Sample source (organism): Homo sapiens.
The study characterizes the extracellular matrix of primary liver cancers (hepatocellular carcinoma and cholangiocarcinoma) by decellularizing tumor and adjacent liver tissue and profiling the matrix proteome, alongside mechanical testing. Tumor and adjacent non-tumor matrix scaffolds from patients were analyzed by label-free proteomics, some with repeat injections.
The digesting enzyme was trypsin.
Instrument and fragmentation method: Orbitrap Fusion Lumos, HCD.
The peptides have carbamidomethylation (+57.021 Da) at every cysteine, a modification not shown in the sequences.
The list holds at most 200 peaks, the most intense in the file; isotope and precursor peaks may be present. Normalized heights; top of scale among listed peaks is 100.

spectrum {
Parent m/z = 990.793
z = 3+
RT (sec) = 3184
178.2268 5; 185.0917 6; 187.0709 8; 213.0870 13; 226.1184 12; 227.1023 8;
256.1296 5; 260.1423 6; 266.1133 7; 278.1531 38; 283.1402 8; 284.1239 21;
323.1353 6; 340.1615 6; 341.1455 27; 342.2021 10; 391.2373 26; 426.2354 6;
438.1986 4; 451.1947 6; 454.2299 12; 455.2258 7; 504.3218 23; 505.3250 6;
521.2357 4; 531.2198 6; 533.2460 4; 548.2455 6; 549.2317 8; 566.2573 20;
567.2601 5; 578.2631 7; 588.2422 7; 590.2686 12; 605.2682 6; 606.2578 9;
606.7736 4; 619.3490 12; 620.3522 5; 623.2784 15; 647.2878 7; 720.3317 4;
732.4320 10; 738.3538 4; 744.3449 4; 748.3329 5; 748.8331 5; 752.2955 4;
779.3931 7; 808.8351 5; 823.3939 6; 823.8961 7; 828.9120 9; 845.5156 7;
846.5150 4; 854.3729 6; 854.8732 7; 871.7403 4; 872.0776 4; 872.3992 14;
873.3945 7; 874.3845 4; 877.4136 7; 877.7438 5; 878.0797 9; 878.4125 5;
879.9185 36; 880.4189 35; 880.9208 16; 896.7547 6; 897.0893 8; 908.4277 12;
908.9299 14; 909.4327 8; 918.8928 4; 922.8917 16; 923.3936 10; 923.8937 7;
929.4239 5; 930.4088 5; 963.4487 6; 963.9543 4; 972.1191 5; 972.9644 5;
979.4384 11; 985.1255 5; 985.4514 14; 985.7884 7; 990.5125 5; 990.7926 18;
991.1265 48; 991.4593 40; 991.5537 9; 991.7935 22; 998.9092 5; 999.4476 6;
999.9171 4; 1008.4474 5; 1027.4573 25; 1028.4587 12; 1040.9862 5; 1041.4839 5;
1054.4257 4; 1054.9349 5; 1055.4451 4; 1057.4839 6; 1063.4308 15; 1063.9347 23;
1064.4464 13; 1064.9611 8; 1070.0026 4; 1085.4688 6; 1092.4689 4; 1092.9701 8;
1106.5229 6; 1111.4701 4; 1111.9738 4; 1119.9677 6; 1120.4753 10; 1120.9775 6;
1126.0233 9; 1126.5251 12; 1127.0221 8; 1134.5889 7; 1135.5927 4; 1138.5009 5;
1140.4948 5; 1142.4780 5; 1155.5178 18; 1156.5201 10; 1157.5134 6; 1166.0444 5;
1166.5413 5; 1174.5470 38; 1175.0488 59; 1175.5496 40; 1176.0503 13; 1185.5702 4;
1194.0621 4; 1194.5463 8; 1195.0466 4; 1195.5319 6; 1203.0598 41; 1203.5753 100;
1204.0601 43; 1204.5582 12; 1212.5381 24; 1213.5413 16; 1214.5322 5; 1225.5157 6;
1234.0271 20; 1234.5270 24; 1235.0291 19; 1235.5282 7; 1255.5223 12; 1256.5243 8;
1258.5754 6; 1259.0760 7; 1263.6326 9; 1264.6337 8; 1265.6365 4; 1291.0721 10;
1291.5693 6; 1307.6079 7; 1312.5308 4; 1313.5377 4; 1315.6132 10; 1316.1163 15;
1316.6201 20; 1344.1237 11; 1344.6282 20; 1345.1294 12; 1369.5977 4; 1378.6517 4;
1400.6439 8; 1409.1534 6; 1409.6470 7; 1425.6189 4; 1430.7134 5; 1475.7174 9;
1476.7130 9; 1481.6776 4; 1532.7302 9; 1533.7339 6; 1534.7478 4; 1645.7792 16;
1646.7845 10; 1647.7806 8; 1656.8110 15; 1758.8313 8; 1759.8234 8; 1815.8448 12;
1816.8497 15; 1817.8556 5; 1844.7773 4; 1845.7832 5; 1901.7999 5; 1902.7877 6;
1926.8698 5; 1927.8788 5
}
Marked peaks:
1175.0488 y21²⁺+i
991.1265 parent³⁺+i
1203.0598 y22²⁺
991.4593 parent³⁺+2i
1175.5496 y21²⁺+2i
278.1531 y2
1174.5470 y21²⁺
879.9185 y15²⁺
880.4189 y15²⁺+i
341.1455 b4
391.2373 y3
1027.4573 b11
1234.5270 b24²⁺+i
1212.5381 b13
504.3218 y4
1063.9347 b21²⁺+i
991.7935 parent³⁺+3i
284.1239 b3
1316.6201 y24²⁺+2i
566.2573 b6
1344.6282 y25²⁺+i
1234.0271 b24²⁺
1235.0291 b24²⁺+2i
1155.5178 b12
990.7926 parent³⁺
880.9208 y15²⁺+2i
1645.7792 y14
1213.5413 b13+i
1316.1163 y24²⁺+i
623.2784 b7
1816.8497 y16+i
1063.4308 b21²⁺
908.9299 y16²⁺+i
985.4514 parent-NH3³⁺+i
213.0870 internal-PD
1176.0503 y21²⁺+3i
1028.4587 b11+i
908.4277 y16²⁺
619.3490 y5
1815.8448 y16
590.2686 internal-PP(ox)GHQG
226.1184 internal-PQ
1345.1294 y25²⁺+2i
1126.5251 y20²⁺+i
1344.1237 y25²⁺
1646.7845 y14+i
1120.4753 b22²⁺+i
1156.5201 b12+i
1315.6132 y24²⁺
732.4320 y6
342.2021 internal-ILD
1126.0233 y20²⁺
606.2578 b7-NH3
1263.6326 y10
1532.7302 y13
1476.7130 y12+i
1475.7174 y12
283.1402 internal-GPQ
1759.8234 y15+i
909.4327 y16²⁺+2i
1127.0221 y20²⁺+2i
549.2317 b6-NH3
1264.6337 y10+i
1758.8313 y15
227.1023 internal-PE
1647.7806 y14+2i
187.0709 internal-EG
1134.5889 y9
985.7884 parent-NH3³⁺+2i
1259.0760 y23-NH3²⁺+i
823.8961 y14²⁺+i
1235.5282 b24²⁺+3i
266.1133 b3-H2O
845.5156 y7
854.8732 b18²⁺+i
578.2631 b12²⁺
1157.5134 b12+2i
823.3939 y14²⁺
260.1423 y2-H2O
605.2682 b7-H2O
340.1615 internal-GPQG
185.0917 internal-PD-CO
1120.9775 b22²⁺+2i
548.2455 b6-H2O
1533.7339 y13+i
963.4487 y17-H2O²⁺
1258.5754 y23-NH3²⁺
854.3729 b18²⁺
505.3250 y4+i
323.1353 b4-H2O
1119.9677 b22²⁺
1225.5157 b24-NH3²⁺
1817.8556 y16+2i
998.9092 b20²⁺
1054.9349 b21-H2O²⁺+i
256.1296 a3
1040.9862 y18²⁺
1041.4839 y18²⁺+i
985.1255 parent-NH3³⁺
1166.5413 y21-NH3²⁺+i
748.3329 b16²⁺
1166.0444 y21-NH3²⁺
620.3522 y5+i
567.2601 b6+i
1927.8788 y17-NH3+i
1138.5009 b12-NH3
748.8331 b16²⁺+i
1926.8698 y17-NH3
533.2460 internal-PP(ox)GHQ
606.7736 b13²⁺
963.9543 y17-H2O²⁺+i
846.5150 y7+i
1055.4451 b21-H2O²⁺+2i
1378.6517 y11
1534.7478 y13+2i
1265.6365 y10+2i
1135.5927 y9+i
1054.4257 b21-H2O²⁺
918.8928 b19²⁺
1194.0621 y22-H2O²⁺
438.1986 b5
720.3317 b8
738.3538 y12²⁺
Best hit: GPEGPQGPP(ox)GHQGP(ox)P(ox)GPDECEILDIIMK (confidence 0.70)
Measured neutral mass: 2969.357 Da